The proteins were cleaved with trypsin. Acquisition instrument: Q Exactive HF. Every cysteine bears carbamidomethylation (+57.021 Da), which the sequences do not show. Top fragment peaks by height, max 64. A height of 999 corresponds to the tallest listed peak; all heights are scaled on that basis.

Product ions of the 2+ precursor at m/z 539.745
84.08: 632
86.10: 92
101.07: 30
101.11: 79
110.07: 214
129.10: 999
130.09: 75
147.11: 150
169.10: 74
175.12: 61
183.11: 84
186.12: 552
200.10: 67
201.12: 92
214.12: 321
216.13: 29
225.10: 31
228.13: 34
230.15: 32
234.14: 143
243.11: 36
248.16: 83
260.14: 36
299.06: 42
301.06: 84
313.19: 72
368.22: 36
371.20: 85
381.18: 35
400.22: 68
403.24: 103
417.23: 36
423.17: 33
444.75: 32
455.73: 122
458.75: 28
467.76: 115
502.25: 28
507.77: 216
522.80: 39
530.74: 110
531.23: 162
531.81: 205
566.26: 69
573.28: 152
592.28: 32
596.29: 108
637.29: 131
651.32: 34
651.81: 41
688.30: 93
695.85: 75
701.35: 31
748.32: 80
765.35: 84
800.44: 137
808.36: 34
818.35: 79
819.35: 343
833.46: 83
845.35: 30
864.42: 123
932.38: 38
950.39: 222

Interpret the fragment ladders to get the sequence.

The neutral mass is 1077.475 Da for the 2+ precursor at m/z 539.745.

With water plus a proton (19.018) as the starting point, the y ladder from the C-terminus reads:
y1 147.11: +128.09 = K
y2 234.14: +87.03 = S
y3 371.20: +137.06 = H
y5 573.28: +202.08 = perhaps A + M, or T + T (order unknown)
y6 688.30: +115.02 = D
y7 819.35: +131.05 = M
y8 950.39: +131.04 = M
Going from the last y ion to the whole peptide (MH+): 128.09 = K

b series, read from the N-terminus, starting from a proton (1.007):
b2 260.14: +259.13 = perhaps K + M (order unknown)
b 845.35: +585.21 = a gap (residues unknown)
b 932.38: +87.03 = S
From the last b ion to the whole peptide (MH+ - H2O): 128.09 = K

Putting the steps together: KMMD{202.08}HSK. This is not a full sequence.

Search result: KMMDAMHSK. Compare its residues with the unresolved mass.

Gap 202.08 -> AM (202.078)
The whole peptide comes to 1077.477 Da, against 1077.475 measured.

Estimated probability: 0.99
Labelled peaks: 129.10 = y1-H2O | 84.08 = immonium K-NH3 | 819.35 = y7 | 950.39 = y8 | 110.07 = immonium H | 531.23 = p-NH3^2 | 573.28 = y5 | 147.11 = y1 | 234.14 = y2 | 530.74 = p-H2O^2 | 688.30 = y6 | 371.20 = y3 | 101.11 = a1 | 130.09 = y1-NH3 | 932.38 = b8 | 243.11 = b2-NH3 | 260.14 = b2 | 423.17 = b7^2 | 845.35 = b7 | 216.13 = y2-H2O
Further peaks fit a co-eluting peptide: NVVQAGQSM(+15.99)K (2+, m/z 539.27): 214.12 = b2 | 313.19 = b3 | 381.18 = y3 | 566.26 = y5 | 637.29 = y6 | 864.42 = y8